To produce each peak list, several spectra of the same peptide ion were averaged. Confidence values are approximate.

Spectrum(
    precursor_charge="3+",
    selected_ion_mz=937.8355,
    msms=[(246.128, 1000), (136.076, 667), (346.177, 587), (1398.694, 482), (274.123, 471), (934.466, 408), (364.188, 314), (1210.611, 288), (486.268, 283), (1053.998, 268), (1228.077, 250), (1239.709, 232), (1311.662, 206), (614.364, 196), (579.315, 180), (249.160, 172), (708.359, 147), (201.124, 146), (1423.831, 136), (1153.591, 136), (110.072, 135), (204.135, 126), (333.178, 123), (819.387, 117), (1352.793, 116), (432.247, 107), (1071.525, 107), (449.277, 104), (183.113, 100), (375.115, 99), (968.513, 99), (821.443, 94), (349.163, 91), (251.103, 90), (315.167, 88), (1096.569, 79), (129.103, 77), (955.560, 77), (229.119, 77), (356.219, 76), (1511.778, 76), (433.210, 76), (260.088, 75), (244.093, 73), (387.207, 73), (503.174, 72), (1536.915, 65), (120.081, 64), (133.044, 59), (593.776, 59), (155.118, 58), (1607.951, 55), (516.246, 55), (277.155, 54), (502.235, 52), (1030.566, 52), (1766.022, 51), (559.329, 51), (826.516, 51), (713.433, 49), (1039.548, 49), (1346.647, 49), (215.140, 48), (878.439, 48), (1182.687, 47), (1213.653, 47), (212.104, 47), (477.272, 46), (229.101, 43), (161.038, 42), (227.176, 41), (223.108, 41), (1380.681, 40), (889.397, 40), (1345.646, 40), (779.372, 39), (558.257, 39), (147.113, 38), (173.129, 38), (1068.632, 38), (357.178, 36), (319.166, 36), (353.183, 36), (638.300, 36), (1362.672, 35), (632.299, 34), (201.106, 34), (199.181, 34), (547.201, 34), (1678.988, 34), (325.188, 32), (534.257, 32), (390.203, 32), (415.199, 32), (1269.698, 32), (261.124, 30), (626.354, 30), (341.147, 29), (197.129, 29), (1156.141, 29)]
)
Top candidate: C[Carbamidomethyl]IIDSSGEALSAALAIGNIELVKPNQK
Estimated confidence: 99%
Mods: carbamidomethylation on C1
Annotation:
m/z 129.103: y(1)-H2O
m/z 133.044: a(1)
m/z 147.113: y(1)
m/z 246.128: a(2)
m/z 274.123: b(2)
m/z 356.219: internal-IEL
m/z 357.178: internal-NIE
m/z 387.207: b(3)
m/z 486.268: y(4)
m/z 502.235: b(4)
m/z 614.364: y(5)
m/z 713.433: y(6)
m/z 826.516: y(7)
m/z 955.560: y(8)
m/z 1182.687: y(10)
m/z 1239.709: y(11)
m/z 1269.698: y(25)^2
m/z 1352.793: y(12)
m/z 1423.831: y(13)
m/z 1536.915: y(14)
m/z 1607.951: y(15)
m/z 1678.988: y(16)
m/z 1766.022: y(17)

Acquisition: Species: Escherichia coli. Fragmentation by HCD.